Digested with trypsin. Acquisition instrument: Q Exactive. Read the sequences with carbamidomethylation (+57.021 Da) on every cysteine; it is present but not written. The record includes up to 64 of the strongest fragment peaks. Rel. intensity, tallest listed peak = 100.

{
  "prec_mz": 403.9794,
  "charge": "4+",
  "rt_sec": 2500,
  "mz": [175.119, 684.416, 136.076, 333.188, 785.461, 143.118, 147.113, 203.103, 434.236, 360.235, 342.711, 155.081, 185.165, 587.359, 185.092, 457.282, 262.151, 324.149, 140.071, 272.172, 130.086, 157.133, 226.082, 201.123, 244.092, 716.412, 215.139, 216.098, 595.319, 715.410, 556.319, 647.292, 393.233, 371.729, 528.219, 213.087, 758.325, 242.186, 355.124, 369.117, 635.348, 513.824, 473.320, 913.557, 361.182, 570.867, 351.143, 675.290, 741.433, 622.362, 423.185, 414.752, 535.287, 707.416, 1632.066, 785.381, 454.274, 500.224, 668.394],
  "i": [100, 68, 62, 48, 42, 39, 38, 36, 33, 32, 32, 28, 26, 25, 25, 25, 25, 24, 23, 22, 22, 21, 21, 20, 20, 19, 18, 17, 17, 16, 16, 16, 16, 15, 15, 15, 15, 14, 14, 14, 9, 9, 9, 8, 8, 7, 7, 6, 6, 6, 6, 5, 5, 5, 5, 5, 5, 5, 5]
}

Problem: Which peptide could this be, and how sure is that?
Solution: TENELLKTPNLGRK 0.90

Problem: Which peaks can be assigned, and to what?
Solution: [(684.416, "y6+"), (785.461, "y7+"), (147.113, "y1+"), (203.103, "a2+"), (360.235, "y3+"), (342.711, "y6++"), (587.359, "y5+"), (457.282, "y8++"), (130.086, "y1-NH3+"), (393.233, "y7++"), (213.087, "b2-H2O+"), (513.824, "y9++"), (473.320, "y4+"), (913.557, "y8+")]

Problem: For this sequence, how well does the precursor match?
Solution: A theoretical m/z of 403.9809 puts the error at -3.7 ppm.